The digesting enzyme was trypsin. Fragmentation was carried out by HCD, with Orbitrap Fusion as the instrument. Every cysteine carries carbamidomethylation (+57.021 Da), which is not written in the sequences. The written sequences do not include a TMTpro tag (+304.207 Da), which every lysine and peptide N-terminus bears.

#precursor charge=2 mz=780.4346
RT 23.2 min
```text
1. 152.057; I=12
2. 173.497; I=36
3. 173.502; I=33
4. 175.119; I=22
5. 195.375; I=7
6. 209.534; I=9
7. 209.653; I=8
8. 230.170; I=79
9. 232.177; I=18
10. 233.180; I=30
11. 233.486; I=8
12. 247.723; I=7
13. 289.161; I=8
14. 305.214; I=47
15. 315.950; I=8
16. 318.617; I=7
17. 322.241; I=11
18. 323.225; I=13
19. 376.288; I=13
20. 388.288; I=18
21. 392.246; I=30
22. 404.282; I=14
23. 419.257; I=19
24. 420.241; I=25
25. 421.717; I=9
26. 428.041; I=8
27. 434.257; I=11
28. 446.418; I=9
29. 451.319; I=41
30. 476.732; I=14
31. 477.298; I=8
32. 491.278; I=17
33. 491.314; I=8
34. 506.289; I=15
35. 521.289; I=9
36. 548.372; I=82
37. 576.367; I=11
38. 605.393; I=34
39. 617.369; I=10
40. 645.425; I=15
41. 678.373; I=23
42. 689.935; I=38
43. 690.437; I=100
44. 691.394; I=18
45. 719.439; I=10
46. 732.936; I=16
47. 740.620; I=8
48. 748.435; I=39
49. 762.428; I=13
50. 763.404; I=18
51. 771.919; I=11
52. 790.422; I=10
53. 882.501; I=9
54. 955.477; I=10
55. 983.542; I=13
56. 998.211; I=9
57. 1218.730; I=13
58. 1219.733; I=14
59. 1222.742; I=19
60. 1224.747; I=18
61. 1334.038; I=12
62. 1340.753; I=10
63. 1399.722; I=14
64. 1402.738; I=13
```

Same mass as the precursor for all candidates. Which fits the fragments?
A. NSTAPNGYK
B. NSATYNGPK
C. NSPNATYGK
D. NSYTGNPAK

Best fit: B

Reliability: 99%
Assigned peaks: 451.319 y1 | 548.372 y2 | 605.393 y3 | 719.439 y4 | 882.501 y5 | 983.542 y6 | 419.257 b1 | 506.289 b2 | 678.373 b4 | 955.477 b6 | 771.919 precursor-NH3 2+ | 305.214 tag ion